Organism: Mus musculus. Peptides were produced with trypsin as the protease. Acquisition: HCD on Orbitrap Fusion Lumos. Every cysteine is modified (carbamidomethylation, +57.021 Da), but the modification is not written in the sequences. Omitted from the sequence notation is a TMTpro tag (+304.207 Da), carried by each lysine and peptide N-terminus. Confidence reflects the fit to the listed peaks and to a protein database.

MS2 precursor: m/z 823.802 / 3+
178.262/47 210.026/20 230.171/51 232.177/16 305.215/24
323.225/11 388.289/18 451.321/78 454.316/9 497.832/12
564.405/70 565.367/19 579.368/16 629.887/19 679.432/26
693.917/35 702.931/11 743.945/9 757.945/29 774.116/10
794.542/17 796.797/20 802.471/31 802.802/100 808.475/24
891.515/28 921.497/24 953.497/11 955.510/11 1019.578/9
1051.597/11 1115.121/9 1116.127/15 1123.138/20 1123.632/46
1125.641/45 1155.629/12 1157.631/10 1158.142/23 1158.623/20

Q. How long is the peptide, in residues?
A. Peptide length = 13 residues.

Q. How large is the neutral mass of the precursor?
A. Applying (m/z − 1.00728) × 3 yields 2468.384 Da.

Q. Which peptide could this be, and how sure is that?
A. GKLSYTQQM(ox)EDLK
Est. probability: 99%
Close rivals: none found

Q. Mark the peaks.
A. whole tag (305.215), y(1) (451.321), b(3) 2+ (454.316), b(4) 2+ (497.832), y(2) (564.405), b(5) 2+ (579.368), b(6) 2+ (629.887), y(3) (679.432), b(7) 2+ (693.917), b(8) 2+ (757.945), b(2) (794.542), p-CH4SO 3+ (802.471), y(4) (808.475), y(5)-CH4SO (891.515), b(11) 2+ (953.497), y(5) (955.510), y(6)-CH4SO (1019.578)

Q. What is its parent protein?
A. Myosin-6 (Myh6, Q02566), residues 1306 to 1318.

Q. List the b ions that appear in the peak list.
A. b2, b3, b4, b5, b6, b7, b8 and b11.

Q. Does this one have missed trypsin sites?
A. 1 altogether: after K2.

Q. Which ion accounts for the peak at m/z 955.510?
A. Ion y(5) is the peak at m/z 955.510: the last 5 residues (MEDLK), charge 1+.